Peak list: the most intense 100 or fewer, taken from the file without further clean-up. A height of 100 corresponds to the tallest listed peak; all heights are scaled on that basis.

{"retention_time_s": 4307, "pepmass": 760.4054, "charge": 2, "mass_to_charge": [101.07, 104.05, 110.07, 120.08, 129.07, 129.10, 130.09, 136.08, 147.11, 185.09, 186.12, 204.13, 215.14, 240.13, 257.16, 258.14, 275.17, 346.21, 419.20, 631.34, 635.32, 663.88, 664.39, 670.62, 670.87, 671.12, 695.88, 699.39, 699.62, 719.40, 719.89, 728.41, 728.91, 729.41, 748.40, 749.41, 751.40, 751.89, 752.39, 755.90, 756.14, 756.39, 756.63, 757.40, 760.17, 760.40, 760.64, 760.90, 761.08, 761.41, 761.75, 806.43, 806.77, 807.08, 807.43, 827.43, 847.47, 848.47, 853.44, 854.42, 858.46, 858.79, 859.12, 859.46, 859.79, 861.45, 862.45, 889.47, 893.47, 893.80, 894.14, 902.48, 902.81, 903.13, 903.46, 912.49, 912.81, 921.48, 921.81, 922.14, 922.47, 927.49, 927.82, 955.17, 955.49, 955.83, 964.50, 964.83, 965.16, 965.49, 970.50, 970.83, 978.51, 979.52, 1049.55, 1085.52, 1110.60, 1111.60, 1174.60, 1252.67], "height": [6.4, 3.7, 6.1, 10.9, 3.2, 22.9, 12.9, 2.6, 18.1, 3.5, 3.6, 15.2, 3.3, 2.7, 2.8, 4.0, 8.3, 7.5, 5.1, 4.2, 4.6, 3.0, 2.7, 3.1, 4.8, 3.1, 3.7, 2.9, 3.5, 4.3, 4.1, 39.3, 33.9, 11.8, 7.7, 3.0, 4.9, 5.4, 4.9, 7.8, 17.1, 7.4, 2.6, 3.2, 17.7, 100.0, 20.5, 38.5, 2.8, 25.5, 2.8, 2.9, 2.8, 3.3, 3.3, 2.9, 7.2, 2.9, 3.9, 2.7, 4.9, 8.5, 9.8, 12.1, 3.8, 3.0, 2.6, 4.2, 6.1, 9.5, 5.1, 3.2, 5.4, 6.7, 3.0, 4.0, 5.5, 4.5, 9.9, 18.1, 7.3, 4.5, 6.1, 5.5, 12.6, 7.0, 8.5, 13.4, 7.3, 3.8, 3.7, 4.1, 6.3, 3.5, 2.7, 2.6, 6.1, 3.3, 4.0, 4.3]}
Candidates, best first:
* EM(+15.99)RILMVGLDAAGK - weak
* EMRILM(+15.99)VGLDAAGK - very weak
Positional isomers that this scan does not fully resolve.
Observed mass: 1518.796 Da
Labelled peaks under the best match:
  760.40 precursor 2+
  728.41 precursor-CH4SO 2+
  760.90 precursor 2+ isotope
  728.91 precursor-CH4SO 2+ isotope
  761.41 precursor 2+ 2nd isotope
  129.10 y1-H2O
  147.11 y1
  204.13 y2
  130.09 y1-NH3
  729.41 precursor-CH4SO 2+ 2nd isotope
  275.17 y3
  346.21 y4
  1110.60 b10-CH4SO
  751.89 precursor-NH3 2+
  751.40 precursor-H2O 2+
  752.39 precursor-NH3 2+ isotope
  1252.67 b12-CH4SO
  631.34 y7
  889.47 b7
  258.14 y3-NH3
  1174.60 b10
  104.05 immonium M
  695.88 y13 2+
  186.12 y2-H2O
  1111.60 b10-CH4SO isotope
  861.45 y9
  663.88 y13-CH4SO 2+
  257.16 y3-H2O
  664.39 y13-CH4SO 2+ isotope
  862.45 y9 isotope

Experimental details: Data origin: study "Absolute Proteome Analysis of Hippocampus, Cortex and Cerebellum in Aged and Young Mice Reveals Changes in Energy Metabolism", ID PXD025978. The specimen is from Mus musculus. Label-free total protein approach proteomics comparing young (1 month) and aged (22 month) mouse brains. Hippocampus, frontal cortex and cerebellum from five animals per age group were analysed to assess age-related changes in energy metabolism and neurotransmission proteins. The sample: strain: C57BL/10J; extract: SDS lysate, MED FASP LysC and trypsin digest. Proteolysis: trypsin. Fragmentation: HCD; instrument: Q Exactive HF.